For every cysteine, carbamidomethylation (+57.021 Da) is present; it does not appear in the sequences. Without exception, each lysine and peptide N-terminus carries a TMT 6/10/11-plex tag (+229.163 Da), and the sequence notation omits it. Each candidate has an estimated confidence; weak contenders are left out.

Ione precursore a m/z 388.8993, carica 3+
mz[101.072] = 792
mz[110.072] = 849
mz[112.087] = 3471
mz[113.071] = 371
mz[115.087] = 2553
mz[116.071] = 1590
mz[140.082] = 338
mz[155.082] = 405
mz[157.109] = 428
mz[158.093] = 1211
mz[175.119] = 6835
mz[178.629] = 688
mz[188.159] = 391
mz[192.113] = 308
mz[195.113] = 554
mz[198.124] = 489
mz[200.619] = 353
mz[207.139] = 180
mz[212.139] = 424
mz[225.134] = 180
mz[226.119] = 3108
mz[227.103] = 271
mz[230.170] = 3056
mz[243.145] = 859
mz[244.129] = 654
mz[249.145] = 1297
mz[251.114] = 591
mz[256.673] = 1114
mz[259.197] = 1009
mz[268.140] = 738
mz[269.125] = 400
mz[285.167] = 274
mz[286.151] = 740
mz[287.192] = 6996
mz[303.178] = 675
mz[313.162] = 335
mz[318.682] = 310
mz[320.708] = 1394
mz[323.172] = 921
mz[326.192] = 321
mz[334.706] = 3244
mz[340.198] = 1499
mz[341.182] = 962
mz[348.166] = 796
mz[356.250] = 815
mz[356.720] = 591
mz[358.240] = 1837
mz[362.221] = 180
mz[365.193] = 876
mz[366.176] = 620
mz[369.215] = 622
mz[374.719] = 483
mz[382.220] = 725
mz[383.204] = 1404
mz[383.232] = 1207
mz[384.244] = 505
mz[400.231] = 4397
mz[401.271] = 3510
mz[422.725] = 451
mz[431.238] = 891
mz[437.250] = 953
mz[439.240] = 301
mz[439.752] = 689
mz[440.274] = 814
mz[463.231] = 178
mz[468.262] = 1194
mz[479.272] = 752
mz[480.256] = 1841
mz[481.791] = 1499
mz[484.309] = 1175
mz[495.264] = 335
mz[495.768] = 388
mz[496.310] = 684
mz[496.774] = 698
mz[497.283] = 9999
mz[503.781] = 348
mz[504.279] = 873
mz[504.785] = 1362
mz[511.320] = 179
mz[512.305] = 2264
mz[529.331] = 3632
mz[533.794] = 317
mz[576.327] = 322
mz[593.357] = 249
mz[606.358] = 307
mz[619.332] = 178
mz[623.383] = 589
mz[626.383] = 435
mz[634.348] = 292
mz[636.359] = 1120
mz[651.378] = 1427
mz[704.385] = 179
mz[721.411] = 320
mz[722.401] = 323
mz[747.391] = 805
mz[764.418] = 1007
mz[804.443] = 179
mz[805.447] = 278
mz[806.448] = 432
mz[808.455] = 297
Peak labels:
y1 +R	175.119
y2 +Q	303.178
y3 +P	400.231
y3 2+	200.619
y4 +P	497.283
y4 2+	249.145
y7 2+ +PQR	439.752
b1 +G	287.192
b2 +P	384.244
b3 +Q	512.305
b4 2+ +R	334.706
b5 2+ +P	383.232
y1-H2O	157.109
y1-NH3	158.093
y2-H2O	285.167
y2-NH3	286.151
y3-H2O	382.220
y3-NH3	383.204
y4-H2O	479.272
y4-NH3	480.256
y5-NH3	636.359
y5-NH3 2+	318.682
y6-NH3	764.418
y7-NH3 2+	431.238
b4-NH3	651.378
b4-NH3 2+	326.192
b5-NH3 2+	374.719
a1	259.197
a2	356.250
a3	484.309
PP internal	195.113
PQ-CO internal	198.124
PQ internal	226.119
PPQ internal	323.172
PQRPP internal	576.327
PQRPPQ internal	704.385
imm(Q)	101.072
imm(R-NH3)	112.087
cleaved tag	230.170
Matches:
#1 GPQRPPQR (0.99)
Modifications: only the fixed ones | Chemical formula: C47[13C]4H86N17[15N]O13 | Calculated mass: 1163.6726 Da | Mass error: +2.9 ppm | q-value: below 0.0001 | Source protein: Monocarboxylate transporter 4 (Slc16a3, P57787) | Organism: Mus musculus | Measured neutral mass: 1163.676 Da | Stretches of unproven order: none

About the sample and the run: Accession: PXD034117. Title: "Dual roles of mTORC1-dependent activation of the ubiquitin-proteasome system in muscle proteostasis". Sample organism: Mus musculus. Conditions of this sample: material: skeletal muscle. For digestion, trypsin was used. Acquisition instrument: Q Exactive HF.